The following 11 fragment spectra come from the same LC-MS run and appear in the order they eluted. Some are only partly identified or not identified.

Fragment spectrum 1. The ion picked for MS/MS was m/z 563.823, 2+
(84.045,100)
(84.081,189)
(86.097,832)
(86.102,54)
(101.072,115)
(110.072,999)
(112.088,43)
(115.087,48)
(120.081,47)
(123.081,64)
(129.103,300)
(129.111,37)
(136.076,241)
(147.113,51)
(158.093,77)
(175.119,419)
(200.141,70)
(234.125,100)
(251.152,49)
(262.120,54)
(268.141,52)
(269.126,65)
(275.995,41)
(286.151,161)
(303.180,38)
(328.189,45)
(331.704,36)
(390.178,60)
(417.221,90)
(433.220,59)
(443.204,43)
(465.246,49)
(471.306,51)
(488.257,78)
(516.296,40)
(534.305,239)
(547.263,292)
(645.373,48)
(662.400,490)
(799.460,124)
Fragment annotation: none
First choice: unknown

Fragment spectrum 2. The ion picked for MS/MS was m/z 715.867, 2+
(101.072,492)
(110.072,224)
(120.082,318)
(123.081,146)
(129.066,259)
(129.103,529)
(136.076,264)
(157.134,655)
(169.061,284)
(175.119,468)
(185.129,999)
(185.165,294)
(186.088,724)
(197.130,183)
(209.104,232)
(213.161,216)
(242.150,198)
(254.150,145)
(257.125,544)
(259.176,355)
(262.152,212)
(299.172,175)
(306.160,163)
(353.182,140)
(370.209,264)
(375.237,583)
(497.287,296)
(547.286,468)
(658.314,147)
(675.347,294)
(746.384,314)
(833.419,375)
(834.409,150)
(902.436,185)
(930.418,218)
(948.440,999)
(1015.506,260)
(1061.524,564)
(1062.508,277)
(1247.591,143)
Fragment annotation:
175.119	y1 +R
262.152	y2 +S
375.237	y3 +L
547.286	y5 +GD
675.347	y6 +Q
746.384	y7 +A
833.419	y8 +S
948.440	y9 +S(fo)
1061.524	y10 +L
185.129	b2 +LA
242.150	b3 +G
370.209	b4 +Q
658.314	y6-NH3
353.182	b4-NH3
157.134	a2
129.066	internal AG
186.088	internal GQ
257.125	internal AGQ
299.172	internal GQL
101.072	immonium Q
First choice: LAGQLS(fo)SAQGDLSR
Reliability: 90%
Modified residues: formylation on S6
Order not shown by the fragments: L1-A2, G10-D11

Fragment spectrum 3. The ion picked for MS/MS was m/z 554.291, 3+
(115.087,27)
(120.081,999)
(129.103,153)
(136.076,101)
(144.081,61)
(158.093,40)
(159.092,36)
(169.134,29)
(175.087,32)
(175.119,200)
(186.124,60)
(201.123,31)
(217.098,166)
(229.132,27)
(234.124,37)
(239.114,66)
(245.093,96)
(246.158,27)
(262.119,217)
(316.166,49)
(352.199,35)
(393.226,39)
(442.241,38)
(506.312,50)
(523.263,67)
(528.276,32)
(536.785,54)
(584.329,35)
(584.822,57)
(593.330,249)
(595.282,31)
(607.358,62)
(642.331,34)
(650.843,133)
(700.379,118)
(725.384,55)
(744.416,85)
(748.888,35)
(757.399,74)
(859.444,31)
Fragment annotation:
175.119	y1 +R
246.158	y2 +A
393.226	y3 +F
506.312	y4 +L
607.358	y5 +T
744.416	y6 +H
859.444	y7 +D
536.785	y9(2+) +GR
593.330	y10(2+) +L
650.843	y11(2+) +D
700.379	y12(2+) +V
757.399	y13(2+) +N
262.119	b2 +FN
158.093	y1-NH3
229.132	y2-NH3
528.276	y9-NH3(2+)
584.329	y10-H2O(2+)
584.822	y10-NH3(2+)
642.331	y11-NH3(2+)
748.888	y13-NH3(2+)
245.093	b2-NH3
234.124	a2
239.114	internal HT
352.199	internal HTL
442.241	internal DLGR
120.081	immonium F
First choice: FNVDLGRDHTLFAR
Reliability: 99%
Modified residues: none
Order not shown by the fragments: G6-R7

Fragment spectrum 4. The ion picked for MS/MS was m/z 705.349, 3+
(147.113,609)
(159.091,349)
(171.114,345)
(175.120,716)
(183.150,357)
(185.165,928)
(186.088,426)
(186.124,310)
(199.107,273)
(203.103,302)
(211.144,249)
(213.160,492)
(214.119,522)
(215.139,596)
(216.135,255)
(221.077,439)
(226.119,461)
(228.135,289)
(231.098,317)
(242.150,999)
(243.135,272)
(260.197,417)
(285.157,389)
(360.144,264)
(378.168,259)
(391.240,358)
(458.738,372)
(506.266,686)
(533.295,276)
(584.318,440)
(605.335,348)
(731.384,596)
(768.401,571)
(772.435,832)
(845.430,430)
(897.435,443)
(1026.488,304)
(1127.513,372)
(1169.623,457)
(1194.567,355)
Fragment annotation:
147.113	y1 +K
260.197	y2 +I
391.240	y3 +M
506.266	y4 +D
605.335	y5 +V
768.401	y6 +Y
897.435	y7 +E
1026.488	y8 +E
584.318	b6
731.384	b7 +F
845.430	b8 +N
458.738	b9(2+) +A
226.119	b2-NH3
285.157	internal VNA
360.144	internal TEE
378.168	internal YVD
First choice: KNVNAGFNAATEEYVDMIK
Reliability: 99%
Modified residues: none
Order not shown by the fragments: K1-G6, A10-T11

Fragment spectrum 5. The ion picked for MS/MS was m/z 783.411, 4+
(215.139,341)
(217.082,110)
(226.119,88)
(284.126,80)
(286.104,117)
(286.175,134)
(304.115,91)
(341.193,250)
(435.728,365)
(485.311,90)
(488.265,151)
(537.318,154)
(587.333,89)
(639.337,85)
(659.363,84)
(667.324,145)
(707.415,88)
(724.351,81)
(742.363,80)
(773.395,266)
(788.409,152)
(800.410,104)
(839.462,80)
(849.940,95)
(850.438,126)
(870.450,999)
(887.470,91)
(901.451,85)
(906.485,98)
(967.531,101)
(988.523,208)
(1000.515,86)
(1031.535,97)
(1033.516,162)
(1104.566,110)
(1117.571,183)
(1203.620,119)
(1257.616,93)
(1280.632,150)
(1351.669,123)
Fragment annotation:
341.193	y3 +HGK
488.265	y4 +F
587.333	y5 +V
773.395	y7 +GE
870.450	y8 +P
435.728	y8(2+)
1033.516	y9 +Y
1104.566	y10 +A
901.451	b10
1000.515	b11 +V
1257.616	b13 +EQ
800.410	b16(2+) +KVD
849.940	b17(2+) +V
906.485	b18(2+) +L
215.139	internal LT
284.126	internal PGE
286.175	internal LTA
667.324	internal PGEVFH
850.438	b17(2+)+i
First choice: ADIGGANKSSVEQKVDVLLTAYPGEVFHGK at M+1
Reliability: 90%
Modified residues: none
Order not shown by the fragments: A1-S10, E12-Q13, K14-D16, L19-T20, G24-E25, H28-K30

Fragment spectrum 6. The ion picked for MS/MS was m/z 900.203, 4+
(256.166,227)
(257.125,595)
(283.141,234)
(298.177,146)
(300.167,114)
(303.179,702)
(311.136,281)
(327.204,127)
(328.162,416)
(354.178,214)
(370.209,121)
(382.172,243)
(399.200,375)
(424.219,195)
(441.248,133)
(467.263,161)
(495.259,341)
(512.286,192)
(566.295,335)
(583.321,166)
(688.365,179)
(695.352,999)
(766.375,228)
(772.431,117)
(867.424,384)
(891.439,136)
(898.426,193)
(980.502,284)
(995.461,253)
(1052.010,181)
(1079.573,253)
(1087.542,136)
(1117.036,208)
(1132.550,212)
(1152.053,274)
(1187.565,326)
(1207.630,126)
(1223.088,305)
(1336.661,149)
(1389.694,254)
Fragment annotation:
303.179	y3 +AGR
1132.550	y11
1389.694	y13 +TR
695.352	y13(2+)
898.426	y17(2+)
995.461	y18(2+) +H(cam)
1052.010	y19(2+) +I
1152.053	y21(2+) +AE
1187.565	y22(2+) +A
1223.088	y23(2+) +A
1336.661	y26(2+) +GGL
891.439	y26(3+)
257.125	b3 +AAN
328.162	b4 +A
399.200	b5 +A
512.286	b6 +L
583.321	b7 +A
311.136	b4-NH3
382.172	b5-NH3
495.259	b6-NH3
566.295	b7-NH3
1207.630	b14-NH3
300.167	a4
256.166	internal AAL
327.204	internal AALA
370.209	internal NAAL
First choice: AANAALALTEGGLAAAEIH(cam)GYADTRPVMANTTDAGR
Reliability: 35%
Could also be: other (confidence 65%)

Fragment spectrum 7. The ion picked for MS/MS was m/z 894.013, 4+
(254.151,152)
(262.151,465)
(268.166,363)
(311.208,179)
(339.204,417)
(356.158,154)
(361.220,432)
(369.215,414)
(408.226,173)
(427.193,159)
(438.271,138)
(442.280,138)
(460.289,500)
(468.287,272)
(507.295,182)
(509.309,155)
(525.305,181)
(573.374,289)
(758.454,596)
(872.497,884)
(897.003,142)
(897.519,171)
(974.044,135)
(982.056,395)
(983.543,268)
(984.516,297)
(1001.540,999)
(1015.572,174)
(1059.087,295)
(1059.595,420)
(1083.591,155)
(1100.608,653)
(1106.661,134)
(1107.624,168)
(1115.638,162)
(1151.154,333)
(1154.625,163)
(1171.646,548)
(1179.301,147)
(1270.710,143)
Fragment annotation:
262.151	y2 +SR
361.220	y3 +V
460.289	y4 +V
573.374	y5 +I
758.454	y7 +GQ
872.497	y8 +N
1001.540	y9 +E
1100.608	y10 +V
1171.646	y11 +A
1270.710	y12 +V
525.305	b6
1106.661	b12
897.003	b18(2+)
982.056	b20(2+) +VA
1059.087	b22(2+) +PG
1115.638	b23(2+) +I
1151.154	b24(2+) +A
442.280	y4-H2O
984.516	y9-NH3
1083.591	y10-NH3
1154.625	y11-NH3
408.226	b5-H2O
268.166	internal GPL
339.204	internal APGI
438.271	internal PGIAV
509.309	internal PGIAVA
1059.595	b22(2+)+i
First choice: VAGPTVSVKGPLGKLDWSVAPGIAVAVENGQIVVSR at M+2
Reliability: 90%
Modified residues: none
Order not shown by the fragments: V1-V6, S7-L12, G13-S18, V19-A20, P21-G22, G30-Q31, S35-R36

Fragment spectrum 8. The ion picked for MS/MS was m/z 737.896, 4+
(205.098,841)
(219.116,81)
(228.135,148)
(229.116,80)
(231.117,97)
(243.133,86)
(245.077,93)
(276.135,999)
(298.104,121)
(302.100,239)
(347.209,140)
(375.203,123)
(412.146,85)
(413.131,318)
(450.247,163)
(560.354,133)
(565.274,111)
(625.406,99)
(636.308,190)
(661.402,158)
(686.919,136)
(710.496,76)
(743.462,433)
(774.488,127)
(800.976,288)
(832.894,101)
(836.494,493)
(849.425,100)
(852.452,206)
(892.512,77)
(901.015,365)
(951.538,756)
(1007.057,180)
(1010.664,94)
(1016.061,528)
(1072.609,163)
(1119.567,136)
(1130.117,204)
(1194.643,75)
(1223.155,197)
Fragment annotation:
560.354	y5
661.402	y6 +T
774.488	y7 +L
686.919	y12(2+)
743.462	y13(2+) +L
800.976	y14(2+) +D
836.494	y15(2+) +A
901.015	y16(2+) +E
951.538	y17(2+) +T
1016.061	y18(2+) +E
1072.609	y19(2+) +L
1130.117	y20(2+) +D
1194.643	y21(2+) +E
1223.155	y22(2+) +G
205.098	b2 +GF
276.135	b3 +A
375.203	b4 +V
1007.057	y18-H2O(2+)
347.209	a4
228.135	internal VQ
243.133	internal LE
245.077	internal ED
302.100	internal GED
First choice: GFAVQGEDLETEADLTLREVLTGVTKR at M+1
Reliability: 98%
Modified residues: none
Order not shown by the fragments: G1-F2, T16-V20, G23-R27

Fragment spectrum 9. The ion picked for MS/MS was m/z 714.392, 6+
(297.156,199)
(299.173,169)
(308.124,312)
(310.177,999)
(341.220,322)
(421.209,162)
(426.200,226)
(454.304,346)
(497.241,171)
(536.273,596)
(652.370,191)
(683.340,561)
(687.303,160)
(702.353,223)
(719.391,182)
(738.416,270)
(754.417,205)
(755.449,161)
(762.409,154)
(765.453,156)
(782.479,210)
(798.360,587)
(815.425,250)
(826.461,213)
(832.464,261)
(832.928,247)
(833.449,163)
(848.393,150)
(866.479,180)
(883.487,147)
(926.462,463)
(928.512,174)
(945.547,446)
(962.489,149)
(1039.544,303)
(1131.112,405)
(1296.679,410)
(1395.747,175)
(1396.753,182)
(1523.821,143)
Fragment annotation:
310.177	y2 +YK
536.273	y4 +PE
683.340	y5 +F
798.360	y6 +D
926.462	y7 +K
1039.544	y8 +L
1296.679	y11 +GSI
1395.747	y12 +V
1523.821	y13 +Q
762.409	y13(2+)
826.461	y14(2+) +K
1131.112	y21(2+)
754.417	y21(3+)
454.304	b4
782.479	b8
945.547	b9 +Y
421.209	y3-H2O
765.453	b8-NH3
928.512	b9-NH3
297.156	internal PAGA
299.173	internal NLA
308.124	internal SGY
341.220	internal LIN
426.200	internal PAGAE
1396.753	y12+i
First choice: LLINLASGYLFGSGEDQLKPAGAEALKQVGSILKDFPEYK at M+1
Reliability: 90%
Modified residues: none
Order not shown by the fragments: L1-N4, L5-G8, L10-K19, P20-L26, G30-I32, P37-E38, Y39-K40

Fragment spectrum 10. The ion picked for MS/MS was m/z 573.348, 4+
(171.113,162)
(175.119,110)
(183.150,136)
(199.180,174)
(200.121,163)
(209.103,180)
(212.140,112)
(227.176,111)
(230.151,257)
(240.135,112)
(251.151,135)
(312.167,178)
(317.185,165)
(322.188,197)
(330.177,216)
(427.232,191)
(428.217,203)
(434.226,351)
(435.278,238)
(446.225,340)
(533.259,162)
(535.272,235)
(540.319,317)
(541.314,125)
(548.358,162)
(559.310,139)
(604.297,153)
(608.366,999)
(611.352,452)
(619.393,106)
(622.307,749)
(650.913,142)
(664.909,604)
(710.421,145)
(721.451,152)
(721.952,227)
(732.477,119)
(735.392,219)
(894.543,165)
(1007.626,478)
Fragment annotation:
434.226	y4
535.272	y5 +T
622.307	y6 +S
735.392	y7 +L
330.177	b4
427.232	b5 +P
540.319	b6 +I
611.352	b7 +A
710.421	b8 +V
894.543	b10 +AI
1007.626	b11 +I
608.366	b13(2+) +HA
664.909	b14(2+) +L
721.451	b15(2+) +L
209.103	y4-NH3(2+)
604.297	y6-H2O
312.167	b4-H2O
171.113	internal AV
199.180	internal II-CO
212.140	internal TK-H2O
227.176	internal II
230.151	internal TK
251.151	internal IH
317.185	internal STK
322.188	internal IHA
446.225	internal STKE
721.952	b15(2+)+i
First choice: KGGSPIAVAIIHALLLLSTKESA at M+1
Reliability: 99%
Modified residues: none
Order not shown by the fragments: K1-S4, A9-I10, H12-A13, K20-A23

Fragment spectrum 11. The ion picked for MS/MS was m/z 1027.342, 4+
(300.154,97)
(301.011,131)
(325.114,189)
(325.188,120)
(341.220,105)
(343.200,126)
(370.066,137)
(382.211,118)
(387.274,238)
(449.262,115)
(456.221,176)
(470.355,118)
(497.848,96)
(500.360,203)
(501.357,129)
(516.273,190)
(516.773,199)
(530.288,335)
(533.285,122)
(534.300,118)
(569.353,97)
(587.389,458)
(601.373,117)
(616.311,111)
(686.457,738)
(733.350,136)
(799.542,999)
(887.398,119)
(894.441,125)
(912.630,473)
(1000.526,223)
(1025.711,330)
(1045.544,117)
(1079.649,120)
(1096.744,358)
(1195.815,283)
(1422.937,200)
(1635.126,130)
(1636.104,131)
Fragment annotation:
387.274	y3 +IVR
500.360	y4 +L
587.389	y5 +S
686.457	y6 +V
799.542	y7 +I
912.630	y8 +L
1025.711	y9 +L
1096.744	y10 +A
1195.815	y11 +V
1422.937	y13 +NI
343.200	b4
887.398	b10
894.441	b19(2+)
325.188	b4-H2O
382.211	b5-H2O
341.220	internal INI
569.353	internal PMIKV
First choice: AAVTGDTVGDPYKDTAGPAVNPMIKVINIVALLIVSLIVR at M+2
Reliability: 85%
Could also be: other (confidence 15%)
Modified residues: none
Order not shown by the fragments: A1-T4, G5-D10, P11-A19, V20-I27, N28-I29, I38-R40

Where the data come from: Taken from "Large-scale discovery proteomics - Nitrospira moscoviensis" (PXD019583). Sample origin: Nitrospira moscoviensis. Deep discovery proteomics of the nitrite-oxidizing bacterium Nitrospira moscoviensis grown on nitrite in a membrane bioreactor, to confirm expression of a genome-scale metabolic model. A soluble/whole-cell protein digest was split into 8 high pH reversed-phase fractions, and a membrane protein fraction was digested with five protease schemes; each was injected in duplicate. Sample details: strain: M-1; genome: NZ_CP011801.1; material: cells; medium: NOB mineral salts medium with nitrite; setting: membrane bioreactor, steady state; extract: membrane protein fraction (DDM solubilised). Proteolysis was carried out with trypsin. Which instrument? Q Exactive.